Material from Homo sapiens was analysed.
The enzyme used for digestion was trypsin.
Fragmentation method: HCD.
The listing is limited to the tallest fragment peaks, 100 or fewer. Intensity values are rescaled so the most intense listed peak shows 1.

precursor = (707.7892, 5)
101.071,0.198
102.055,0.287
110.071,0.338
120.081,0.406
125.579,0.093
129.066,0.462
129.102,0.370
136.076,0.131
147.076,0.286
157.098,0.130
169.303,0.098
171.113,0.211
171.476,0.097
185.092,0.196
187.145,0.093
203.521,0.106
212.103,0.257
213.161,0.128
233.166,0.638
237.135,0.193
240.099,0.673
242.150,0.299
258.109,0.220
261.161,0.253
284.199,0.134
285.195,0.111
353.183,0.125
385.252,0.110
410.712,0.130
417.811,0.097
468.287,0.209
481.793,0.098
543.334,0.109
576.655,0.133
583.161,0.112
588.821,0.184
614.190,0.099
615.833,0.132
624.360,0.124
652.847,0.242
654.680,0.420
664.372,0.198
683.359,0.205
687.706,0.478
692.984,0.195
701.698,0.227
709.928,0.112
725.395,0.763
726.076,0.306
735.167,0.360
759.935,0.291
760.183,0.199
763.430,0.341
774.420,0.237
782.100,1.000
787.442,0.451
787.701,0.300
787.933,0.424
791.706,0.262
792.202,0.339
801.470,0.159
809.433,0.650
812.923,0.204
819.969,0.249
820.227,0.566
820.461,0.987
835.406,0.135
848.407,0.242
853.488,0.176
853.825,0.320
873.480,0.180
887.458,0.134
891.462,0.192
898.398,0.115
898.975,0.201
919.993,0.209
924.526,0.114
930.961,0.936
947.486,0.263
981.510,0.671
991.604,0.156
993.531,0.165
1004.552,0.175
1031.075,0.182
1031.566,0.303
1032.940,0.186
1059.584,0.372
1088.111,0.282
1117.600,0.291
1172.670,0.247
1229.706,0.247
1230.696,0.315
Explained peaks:
- immonium Q, 101.07
- a1, 102.06
- immonium H, 110.07
- b2-H2O, 240.10
- b2, 258.11
- internal IGI, 284.20
- b3-H2O, 353.18
- y7++, 410.71
- y11++, 588.82
- b11-NH3++, 615.83
- y12++, 652.85
- y18+++, 654.68
- y6, 683.36
- y19+++, 687.71
- y20+++, 725.40
- y22+++, 782.10
- y15++, 809.43
- b22+++, 820.46
- y24+++, 853.49
- y24+++ M+1, 853.83
- y16++, 873.48
- y8, 891.46
- y18++, 981.51
- y9, 1004.55
- b9-H2O, 1059.58
- y22++, 1172.67
Interpretation: EQLQVHIQTIGILVSEKAELQTALAHTQHAAR selected as M+1 (40%); EQLQ[+0.9840]VHIQTIGILVSEKAELQTALAHTQHAAR (25%); EQLQVHIQ[+0.9840]TIGILVSEKAELQTALAHTQHAAR (25%)
From protein: Golgin subfamily A member 2 (GOLGA2, Q08379)
Protein's organism: Homo sapiens
Observed mass: 3533.910 Da (M+1 peak)